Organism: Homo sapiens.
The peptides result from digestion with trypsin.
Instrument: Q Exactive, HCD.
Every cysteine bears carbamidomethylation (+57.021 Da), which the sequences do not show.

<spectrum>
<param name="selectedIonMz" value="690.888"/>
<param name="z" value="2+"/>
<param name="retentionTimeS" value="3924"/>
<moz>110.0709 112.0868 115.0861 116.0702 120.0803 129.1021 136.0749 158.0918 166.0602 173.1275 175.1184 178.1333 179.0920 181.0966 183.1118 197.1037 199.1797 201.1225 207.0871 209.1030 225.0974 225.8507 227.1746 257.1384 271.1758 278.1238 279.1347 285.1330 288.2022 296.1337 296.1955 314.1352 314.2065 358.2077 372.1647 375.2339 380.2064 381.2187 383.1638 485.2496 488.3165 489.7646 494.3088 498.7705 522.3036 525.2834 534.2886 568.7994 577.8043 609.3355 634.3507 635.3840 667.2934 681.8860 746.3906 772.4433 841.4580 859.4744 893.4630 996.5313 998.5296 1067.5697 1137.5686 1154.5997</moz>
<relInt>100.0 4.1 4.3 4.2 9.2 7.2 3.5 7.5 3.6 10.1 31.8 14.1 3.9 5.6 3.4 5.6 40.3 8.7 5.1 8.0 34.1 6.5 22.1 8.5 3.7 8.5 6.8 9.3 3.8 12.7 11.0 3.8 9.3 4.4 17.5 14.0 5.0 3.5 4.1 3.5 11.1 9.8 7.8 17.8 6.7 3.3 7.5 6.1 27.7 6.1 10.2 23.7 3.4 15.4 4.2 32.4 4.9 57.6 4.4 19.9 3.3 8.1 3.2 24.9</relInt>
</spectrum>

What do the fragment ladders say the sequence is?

In neutral form, the 2+ precursor at m/z 690.888 has a mass of 1379.761 Da.

Start at 19.018 (water plus a proton) and follow the y series from the C-terminus:
y1 175.1184: +156.1006 = R
y2 288.2022: +113.0838 = L/I
y3 375.2339: +87.0317 = S
y4 488.3165: +113.0826 = L/I
y5 635.3840: +147.0675 = F
y6 772.4433: +137.0593 = H
y7 859.4744: +87.0311 = S
y8 996.5313: +137.0569 = H
y9 1067.5697: +71.0384 = A
y10 1154.5997: +87.0300 = S
From: last y ion; to: whole peptide (MH+); difference: 226.17 = perhaps L/I + L/I

b series, reading in from the N-terminus, initial value a proton (1.007):
b2 227.1746: +226.1673 = perhaps L/I + L/I
b3 314.2065: +87.0319 = S
b5 522.3036: +208.0971 = perhaps A + H (order unknown)
b6 609.3355: +87.0319 = S
b7 746.3906: +137.0551 = H
b8 893.4630: +147.0724 = F

That gives [226.1673 Da]SAHSHFLSLR; these steps do not settle the rest. L = Leu or Ile.

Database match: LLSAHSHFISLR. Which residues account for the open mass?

226.1673 Da is LL, whose residues add up to 226.168.
Calculated mass 1379.767 Da; observed 1379.761 Da.

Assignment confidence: confident
Ion assignments:
  110.0709 immonium H
  859.4744 y7
  199.1797 a2
  225.0974 int. HS
  772.4433 y6
  175.1184 y1
  577.8043 y10(2+)
  1154.5997 y10
  635.3840 y5
  227.1746 b2
  996.5313 y8
  498.7705 y8(2+)
  372.1647 int. SHF
  681.8860 parent-H2O(2+)
  375.2339 y3
  296.1337 int. SAH
  488.3165 y4
  296.1955 b3-H2O
  634.3507 y11(2+)
  173.1275 int. LS-CO
  489.7646 y8-H2O(2+)
  314.2065 b3
  285.1330 int. HF
  120.0803 immonium F
  201.1225 int. LS
  278.1238 int. SAH-H2O
  257.1384 int. HF-CO
  1067.5697 y9
  209.1030 int. AH
  494.3088 a5
  158.0918 y1-NH3
  534.2886 y9(2+)
  522.3036 b5
  609.3355 b6
  568.7994 y10-H2O(2+)
  197.1037 int. HS-CO
  207.0871 int. HS-H2O
  841.4580 y7-H2O
  893.4630 b8
  358.2077 y3-NH3
  746.3906 b7
  383.1638 int. SAHS
  112.0868 immonium R-NH3
  288.2022 y2
  271.1758 y2-NH3
  485.2496 int. SHFI
  183.1118 int. LS-H2O
  525.2834 y9-H2O(2+)
  1137.5686 y10-NH3